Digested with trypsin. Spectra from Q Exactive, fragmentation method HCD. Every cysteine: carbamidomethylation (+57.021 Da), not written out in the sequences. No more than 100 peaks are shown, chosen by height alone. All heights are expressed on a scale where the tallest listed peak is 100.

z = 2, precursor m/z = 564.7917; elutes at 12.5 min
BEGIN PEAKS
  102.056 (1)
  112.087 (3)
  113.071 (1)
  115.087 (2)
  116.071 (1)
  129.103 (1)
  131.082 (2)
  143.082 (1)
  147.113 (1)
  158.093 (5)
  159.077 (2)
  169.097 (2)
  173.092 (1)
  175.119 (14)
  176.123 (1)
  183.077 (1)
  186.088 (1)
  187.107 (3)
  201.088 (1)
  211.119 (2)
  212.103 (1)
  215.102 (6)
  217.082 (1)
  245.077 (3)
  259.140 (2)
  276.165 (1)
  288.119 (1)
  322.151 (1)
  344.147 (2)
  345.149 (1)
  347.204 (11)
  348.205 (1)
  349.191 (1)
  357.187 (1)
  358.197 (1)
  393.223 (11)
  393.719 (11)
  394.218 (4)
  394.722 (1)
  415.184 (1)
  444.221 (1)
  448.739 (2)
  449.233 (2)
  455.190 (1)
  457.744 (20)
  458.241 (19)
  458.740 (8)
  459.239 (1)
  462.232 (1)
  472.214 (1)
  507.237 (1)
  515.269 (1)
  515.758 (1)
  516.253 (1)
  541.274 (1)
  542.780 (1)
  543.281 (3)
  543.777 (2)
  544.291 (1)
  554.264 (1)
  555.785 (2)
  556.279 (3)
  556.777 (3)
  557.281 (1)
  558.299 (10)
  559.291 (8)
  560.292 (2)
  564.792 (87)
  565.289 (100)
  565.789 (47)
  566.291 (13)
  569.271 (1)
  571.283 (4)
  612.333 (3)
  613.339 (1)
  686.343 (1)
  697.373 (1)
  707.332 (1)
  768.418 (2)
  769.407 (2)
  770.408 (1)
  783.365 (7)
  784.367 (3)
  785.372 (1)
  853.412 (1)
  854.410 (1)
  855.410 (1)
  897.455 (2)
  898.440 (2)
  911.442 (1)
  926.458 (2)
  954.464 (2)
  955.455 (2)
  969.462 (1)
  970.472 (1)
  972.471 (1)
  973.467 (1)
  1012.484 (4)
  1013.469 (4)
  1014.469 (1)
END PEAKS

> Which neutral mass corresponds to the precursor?
1127.569 Da, from (m/z − 1.00728) × 2.

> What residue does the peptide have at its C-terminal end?
R, arginine.

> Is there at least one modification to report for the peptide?
No, none to report.

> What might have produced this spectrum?
VDEARPNATR
Match probability: 0.99

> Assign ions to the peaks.
175.119 -> y1 | 276.165 -> y2 | 347.204 -> y3 | 558.299 -> y5 | 393.223 -> y7²⁺ | 457.744 -> y8²⁺ | 215.102 -> b2 | 344.147 -> b3 | 415.184 -> b4 | 571.283 -> b5 | 853.412 -> b8 | 954.464 -> b9 | 158.093 -> y1-NH3 | 259.140 -> y2-NH3 | 444.221 -> y4-NH3 | 541.274 -> y5-NH3 | 697.373 -> y6-NH3 | 349.191 -> y6-NH3²⁺ | 768.418 -> y7-NH3 | 897.455 -> y8-NH3 | 448.739 -> y8-H2O²⁺ | 449.233 -> y8-NH3²⁺ | 1012.484 -> y9-NH3 | 187.107 -> a2 | 555.785 -> precursor-H2O²⁺ | 556.279 -> precursor-NH3²⁺ | 564.792 -> precursor²⁺ | 173.092 -> AT internal | 183.077 -> EA-H2O internal | 186.088 -> NA internal | 201.088 -> EA internal | 212.103 -> PN internal | 217.082 -> DE-CO internal | 245.077 -> DE internal | 357.187 -> EAR internal | 472.214 -> DEAR internal | 102.056 -> imm(E) | 112.087 -> imm(R-NH3) | 176.123 -> y1 iso1 | 345.149 -> b3 iso1 | 348.205 -> y3 iso1 | 458.241 -> y8²⁺ iso1 | 458.740 -> y8²⁺ iso2 | 459.239 -> y8²⁺ iso3 | 556.777 -> precursor-NH3²⁺ iso1 | 557.281 -> precursor-NH3²⁺ iso2 | 565.289 -> precursor²⁺ iso1 | 565.789 -> precursor²⁺ iso2 | 566.291 -> precursor²⁺ iso3

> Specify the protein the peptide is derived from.
Antifreeze protein (hiC12, Q9SLP7), residues 95 to 104.

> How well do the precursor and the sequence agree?
The mass error is +0.5 ppm, as the calculated m/z is 564.7914.

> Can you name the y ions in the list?
y1, y2, y3, y5, y7 and y8.